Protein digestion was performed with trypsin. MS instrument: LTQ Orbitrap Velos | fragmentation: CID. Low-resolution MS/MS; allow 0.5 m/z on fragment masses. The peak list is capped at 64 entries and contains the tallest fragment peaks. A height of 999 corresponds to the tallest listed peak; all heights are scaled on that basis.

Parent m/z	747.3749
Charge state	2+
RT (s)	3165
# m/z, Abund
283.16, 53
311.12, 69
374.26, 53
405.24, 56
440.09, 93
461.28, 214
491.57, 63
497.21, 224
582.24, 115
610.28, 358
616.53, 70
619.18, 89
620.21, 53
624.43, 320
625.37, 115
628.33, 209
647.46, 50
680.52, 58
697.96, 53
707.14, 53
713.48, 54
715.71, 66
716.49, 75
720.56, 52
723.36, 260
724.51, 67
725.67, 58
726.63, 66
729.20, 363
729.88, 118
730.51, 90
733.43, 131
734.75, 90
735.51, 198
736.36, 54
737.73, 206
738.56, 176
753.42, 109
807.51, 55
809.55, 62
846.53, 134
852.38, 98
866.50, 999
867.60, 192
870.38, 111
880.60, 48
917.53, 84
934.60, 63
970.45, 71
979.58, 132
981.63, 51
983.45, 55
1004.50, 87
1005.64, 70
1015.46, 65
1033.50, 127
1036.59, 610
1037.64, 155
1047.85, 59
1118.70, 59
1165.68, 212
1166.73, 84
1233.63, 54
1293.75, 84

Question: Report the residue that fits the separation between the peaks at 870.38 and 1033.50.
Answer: Gap 163.12: tyrosine (Y), residue mass 163.06.

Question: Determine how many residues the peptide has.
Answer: 14 amino acid residues.

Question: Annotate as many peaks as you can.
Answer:
ion	m/z
y3	374.26
y4	461.28
y5	624.43
y6	753.42
y7	866.50
y8	979.58
y9	1036.59
y10	1165.68
y11 2+	619.18
y12	1293.75
y12 2+	647.46
b7	628.33
b9	870.38
b10	1033.50
b12	1233.63
b4-H2O	311.12
b5-H2O	440.09
b6-H2O	497.21
b7-H2O	610.28
b8-H2O	723.36
b9-H2O	852.38
b10-H2O	1015.46
a8	713.48
y5 13C	625.37
b8-H2O 13C	724.51
y7 13C	867.60
y9 13C	1037.64
y10 13C	1166.73

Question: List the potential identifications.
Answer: EAGAEGIIEYSLNK
Certainty: almost certain